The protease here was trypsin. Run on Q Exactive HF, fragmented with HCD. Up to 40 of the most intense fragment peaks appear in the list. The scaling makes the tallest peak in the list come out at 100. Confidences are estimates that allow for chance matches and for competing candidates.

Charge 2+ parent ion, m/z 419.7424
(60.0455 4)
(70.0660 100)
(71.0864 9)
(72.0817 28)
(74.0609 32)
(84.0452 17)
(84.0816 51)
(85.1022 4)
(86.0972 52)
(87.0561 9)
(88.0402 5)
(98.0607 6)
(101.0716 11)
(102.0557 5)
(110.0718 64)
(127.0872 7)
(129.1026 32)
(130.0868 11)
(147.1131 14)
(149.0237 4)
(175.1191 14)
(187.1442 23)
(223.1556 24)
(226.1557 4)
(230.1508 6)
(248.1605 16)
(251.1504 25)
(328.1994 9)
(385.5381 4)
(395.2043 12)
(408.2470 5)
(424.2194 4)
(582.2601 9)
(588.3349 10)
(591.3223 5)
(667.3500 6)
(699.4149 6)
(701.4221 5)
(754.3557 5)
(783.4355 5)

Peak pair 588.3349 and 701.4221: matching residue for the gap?
With a residue mass of 113.0841, leucine or isoleucine (L/I) matches the gap of 113.0872.

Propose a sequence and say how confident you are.
HLSGPVTK
Confidence: almost certain, 99%

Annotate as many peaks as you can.
immonium S (60.0455), immonium P (70.0660), immonium V (72.0817), immonium T (74.0609), immonium K-NH3 (84.0816), immonium L/I (86.0972), immonium H (110.0718), y1-H2O+ (129.1026), y1-NH3+ (130.0868), y1+ (147.1131), a2+ (223.1556), y2-H2O+ (230.1508), y2+ (248.1605), b2+ (251.1504), b4+ (395.2043), y6+ (588.3349), b6+ (591.3223), y7+ (701.4221)

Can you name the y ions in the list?
y1, y2, y6 and y7.